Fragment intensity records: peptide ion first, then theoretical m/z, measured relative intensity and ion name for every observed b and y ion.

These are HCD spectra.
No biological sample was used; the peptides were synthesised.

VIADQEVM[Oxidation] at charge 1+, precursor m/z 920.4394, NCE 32
(166.053 850) = y1
(213.160 690) = b2
(265.122 1000) = y2
(284.197 220) = b3
(394.164 80) = y3
(399.224 340) = b4
(522.223 150) = y4
(527.282 280) = b5
(637.250 40) = y5
(656.325 680) = b6
(708.287 50) = y6
(755.393 80) = b7
(821.371 20) = y7

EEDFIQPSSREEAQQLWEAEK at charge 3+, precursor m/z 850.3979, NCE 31
(147.113 60) = y1
(259.092 70) = b2
(276.155 60) = y2
(347.193 130) = y3
(374.119 130) = b3
(521.188 100) = b4
(634.272 50) = b5
(662.314 130) = y5
(758.873 20) = y12^2+
(775.398 60) = y6
(802.389 10) = y13^2+
(845.905 40) = y14^2+
(894.432 1000) = y15^2+
(903.457 40) = y7
(958.461 320) = y16^2+
(1015.003 170) = y17^2+
(1031.516 20) = y8
(1088.537 70) = y18^2+
(1102.553 30) = y9
(1146.051 100) = y19^2+

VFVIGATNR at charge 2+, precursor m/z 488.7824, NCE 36
(175.119 110) = y1
(247.144 930) = b2
(346.213 130) = b3
(390.210 40) = y3
(461.247 80) = y4
(518.268 1000) = y5
(631.352 940) = y6
(730.421 800) = y7
(877.489 140) = y8

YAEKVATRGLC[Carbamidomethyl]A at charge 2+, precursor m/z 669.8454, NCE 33
(235.108 450) = b2
(250.086 160) = y2
(364.150 170) = b3
(460.253 10) = b8^2+
(488.274 220) = y9^2+
(492.245 90) = b4
(545.306 40) = b10^2+
(552.795 170) = y10^2+
(576.292 60) = y5
(588.314 170) = y11^2+
(591.314 220) = b5
(625.322 70) = b11^2+
(662.351 40) = b6
(677.340 240) = y6
(748.377 1000) = y7
(847.445 940) = y8
(919.500 20) = b8
(975.540 290) = y9
(1089.605 50) = b10
(1104.583 200) = y10
(1175.620 40) = y11

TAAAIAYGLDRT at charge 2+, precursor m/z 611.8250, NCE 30
(120.066 90) = y1
(173.092 510) = b2
(244.129 610) = b3
(276.167 120) = y2
(315.166 640) = b4
(391.194 50) = y3
(428.250 150) = b5
(490.264 10) = y9^2+
(499.287 60) = b6
(504.278 60) = y4
(561.299 400) = y5
(724.362 560) = y6
(795.400 1000) = y7
(908.484 430) = y8
(979.521 230) = y9
(1050.558 240) = y10

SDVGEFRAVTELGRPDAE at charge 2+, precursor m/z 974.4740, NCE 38
(148.060 100) = y1
(203.066 240) = b2
(219.098 110) = y2
(302.135 190) = b3
(359.156 150) = b4
(431.177 530) = y4
(488.199 130) = b5
(587.278 60) = y5
(635.267 30) = b6
(644.300 120) = y6
(657.344 50) = y12^2+
(730.878 380) = y13^2+
(757.384 320) = y7
(759.389 230) = b14^2+
(791.368 130) = b7
(807.915 20) = b15^2+
(823.910 40) = y15^2+
(862.405 50) = b8
(865.429 610) = b16^2+
(873.444 1000) = y16^2+
(886.427 90) = y8
(900.947 20) = b17^2+
(987.474 310) = y9
(1062.521 50) = b10
(1086.543 180) = y10
(1157.580 330) = y11
(1191.564 230) = b11
(1304.648 40) = b12
(1361.670 70) = b13

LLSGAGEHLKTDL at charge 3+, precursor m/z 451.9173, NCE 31
(132.102 80) = y1
(227.175 240) = b2
(247.129 160) = y2
(314.207 10) = b3
(348.177 80) = y3
(363.711 70) = y6^2+
(428.232 20) = y7^2+
(456.743 130) = y8^2+
(476.271 170) = y4
(492.261 150) = y9^2+
(520.772 230) = y10^2+
(564.288 1000) = y11^2+
(589.356 90) = y5
(611.825 70) = b12^2+
(620.830 160) = y12^2+
(726.414 120) = y6
(765.389 10) = b8
(855.457 20) = y7
(912.479 70) = y8
(983.516 20) = y9
(1040.537 30) = y10
(1127.569 20) = y11

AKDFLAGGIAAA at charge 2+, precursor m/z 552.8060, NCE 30
(161.092 1000) = y2
(200.139 120) = b2
(232.129 260) = y3
(315.166 130) = b3
(345.213 60) = y4
(380.703 70) = b8^2+
(437.245 200) = b9^2+
(462.235 90) = b4
(472.764 120) = b10^2+
(508.282 30) = b11^2+
(530.293 110) = y7
(575.319 210) = b5
(643.377 150) = y8
(646.356 310) = b6
(703.377 90) = b7
(760.399 650) = b8
(873.483 810) = b9
(944.520 970) = b10
(1015.557 120) = b11
(1033.568 30) = y11

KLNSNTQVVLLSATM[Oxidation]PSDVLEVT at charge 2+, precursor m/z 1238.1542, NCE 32
(120.066 57) = y1
(219.134 186) = y2
(348.177 43) = y3
(461.261 57) = y4
(557.304 114) = b5
(605.861 186) = b11^2+
(649.377 171) = b12^2+
(658.352 143) = b6
(684.896 71) = b13^2+
(735.420 214) = b14^2+
(786.410 257) = b7
(857.464 171) = b16^2+
(859.441 643) = y8
(885.479 800) = b8
(958.493 143) = b18^2+
(984.547 1000) = b9
(1008.028 114) = b19^2+
(1097.631 872) = b10
(1210.715 843) = b11
(1297.747 243) = b12
(1368.785 171) = b13
(1469.832 100) = b14
(1616.868 100) = b15

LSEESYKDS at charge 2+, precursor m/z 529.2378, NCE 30
(106.050 110) = y1
(201.123 740) = b2
(221.077 180) = y2
(300.137 30) = y5^2+
(330.166 80) = b3
(349.172 570) = y3
(364.659 10) = y6^2+
(429.180 30) = y7^2+
(459.209 70) = b4
(472.696 40) = y8^2+
(476.717 60) = b8^2+
(512.235 250) = y4
(546.241 20) = b5
(599.267 520) = y5
(709.304 10) = b6
(728.310 470) = y6
(857.352 700) = y7
(944.384 1000) = y8
(952.426 40) = b8